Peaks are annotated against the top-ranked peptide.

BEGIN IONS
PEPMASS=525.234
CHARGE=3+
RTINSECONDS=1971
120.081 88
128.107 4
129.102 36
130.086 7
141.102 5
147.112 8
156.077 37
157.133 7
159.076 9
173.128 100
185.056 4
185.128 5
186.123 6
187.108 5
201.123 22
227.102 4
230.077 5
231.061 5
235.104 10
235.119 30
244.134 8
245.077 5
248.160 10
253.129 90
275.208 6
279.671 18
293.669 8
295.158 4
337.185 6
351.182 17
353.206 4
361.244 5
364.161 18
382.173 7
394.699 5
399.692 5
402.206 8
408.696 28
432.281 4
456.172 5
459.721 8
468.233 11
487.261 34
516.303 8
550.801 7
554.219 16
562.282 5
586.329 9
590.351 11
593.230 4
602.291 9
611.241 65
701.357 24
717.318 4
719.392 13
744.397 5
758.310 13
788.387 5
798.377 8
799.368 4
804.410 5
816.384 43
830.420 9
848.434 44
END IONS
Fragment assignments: 120.081 = imm. F; 156.077 = y1; 227.102 = int(EP); 230.077 = int(GGD); 231.061 = int(DD); 235.119 = y2-H2O; 244.134 = b4(2+); 245.077 = int(DE); 253.129 = y2; 293.669 = b5(2+); 351.182 = b6(2+); 364.161 = y3-H2O; 382.173 = y3; 399.692 = b7-H2O(2+); 408.696 = b7(2+); 487.261 = b4; 554.219 = y5; 586.329 = b5; 593.230 = y6-H2O; 611.241 = y6; 701.357 = b6; 758.310 = y7; 788.387 = a7; 798.377 = b7-H2O; 816.384 = b7
Sequence: RKSDVDDFGGDEPH
Certainty: 0.99
Mods: none | Theoretical neutral mass: 1572.6805 Da | Bonds covered: 9 of 13 | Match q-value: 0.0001 | Measured neutral mass: 1572.680 Da

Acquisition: The sample was obtained from Marchantia polymorpha. Protease: trypsin. Spectra were acquired by HCD fragmentation; the instrument was Orbitrap Exploris 480.